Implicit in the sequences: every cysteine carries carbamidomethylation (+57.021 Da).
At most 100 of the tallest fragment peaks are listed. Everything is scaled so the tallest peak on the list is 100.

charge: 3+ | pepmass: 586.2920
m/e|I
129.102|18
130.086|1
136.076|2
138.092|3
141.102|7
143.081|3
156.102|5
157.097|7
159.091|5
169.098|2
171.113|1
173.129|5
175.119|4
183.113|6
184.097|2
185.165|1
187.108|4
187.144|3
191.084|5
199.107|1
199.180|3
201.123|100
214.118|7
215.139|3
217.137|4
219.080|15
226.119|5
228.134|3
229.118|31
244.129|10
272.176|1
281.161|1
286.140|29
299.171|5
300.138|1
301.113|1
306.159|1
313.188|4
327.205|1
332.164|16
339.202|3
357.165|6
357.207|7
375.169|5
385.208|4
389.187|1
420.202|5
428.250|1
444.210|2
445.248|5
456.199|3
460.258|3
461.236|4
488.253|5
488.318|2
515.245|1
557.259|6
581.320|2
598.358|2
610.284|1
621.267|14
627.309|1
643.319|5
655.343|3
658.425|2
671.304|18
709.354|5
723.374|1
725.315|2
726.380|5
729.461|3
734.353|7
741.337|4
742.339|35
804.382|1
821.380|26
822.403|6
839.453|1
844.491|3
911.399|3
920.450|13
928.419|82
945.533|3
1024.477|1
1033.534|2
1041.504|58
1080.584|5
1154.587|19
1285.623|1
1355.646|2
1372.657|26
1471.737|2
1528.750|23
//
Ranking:
1. DLGVSMIIWANHNMR (99%)
Modified residues: none
Chemical formula: C76H121N23O21S2
Mass error: -0.4 ppm
Intensity explained: 71%
Bond coverage: 13 of 14
Species: Nematostella vectensis
Explained peaks: 201.123 is a2, 928.419 is y7, 1041.504 is y8, 742.339 is y6, 229.118 is b2, 286.140 is b3, 1372.657 is y11, 1528.750 is y13, 1154.587 is y9, 129.102 is internal GV-CO, 671.304 is y5, 332.164 is internal SMI, 219.080 is internal SM, 244.129 is internal GVS, 157.097 is internal GV, 557.259 is y4, 226.119 is internal GVS-H2O, 375.169 is internal GVSM, 191.084 is internal SM-CO, 445.248 is internal SMII, 420.202 is y3, 643.319 is y10++, 159.091 is imm. W, 175.119 is y1, 385.208 is b4, 187.108 is internal VS, 911.399 is y7-NH3, 456.199 is y7-NH3++, 725.315 is y6-NH3, 169.098 is internal VS-H2O, 1471.737 is y12, 1024.477 is y8-NH3, 1285.623 is y10, 306.159 is y2, 171.113 is internal LG

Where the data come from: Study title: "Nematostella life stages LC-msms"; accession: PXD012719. Sample source (organism): Nematostella vectensis. Proteins were subjected to digestion with trypsin. The instrument in this experiment was Q Exactive. Processing: isotope clusters collapsed and converted to charge 1; other peaks left as measured.